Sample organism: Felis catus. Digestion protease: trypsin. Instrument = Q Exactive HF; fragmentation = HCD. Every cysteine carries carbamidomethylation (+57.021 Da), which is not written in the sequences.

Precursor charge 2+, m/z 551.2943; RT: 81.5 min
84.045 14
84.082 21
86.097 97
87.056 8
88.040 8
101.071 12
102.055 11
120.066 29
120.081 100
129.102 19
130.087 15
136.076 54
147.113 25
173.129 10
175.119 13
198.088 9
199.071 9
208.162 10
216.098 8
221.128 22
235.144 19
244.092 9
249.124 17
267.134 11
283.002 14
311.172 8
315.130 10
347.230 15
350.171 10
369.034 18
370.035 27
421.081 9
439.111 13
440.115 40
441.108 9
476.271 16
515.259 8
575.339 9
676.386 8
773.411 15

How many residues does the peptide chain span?
10 amino acid residues.

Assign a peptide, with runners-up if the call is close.
[-17.0265]-QSINTVESLK (99%)

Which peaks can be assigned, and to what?
84.05 a1
84.08 immonium K-NH3
86.10 immonium L/I
87.06 immonium N
101.07 immonium Q
102.06 immonium E
129.10 y1-H2O
130.09 y1-NH3
147.11 y1
199.07 b2
347.23 y3
476.27 y4
575.34 y5
676.39 y6
773.41 y7-NH3

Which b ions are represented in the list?
b2.

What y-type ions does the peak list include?
y1, y3, y4, y5 and y6.

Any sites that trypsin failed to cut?
Zero.

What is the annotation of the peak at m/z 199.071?
The signal at m/z 199.071 corresponds to b2, namely the first 2 residues (QS), charge 1+.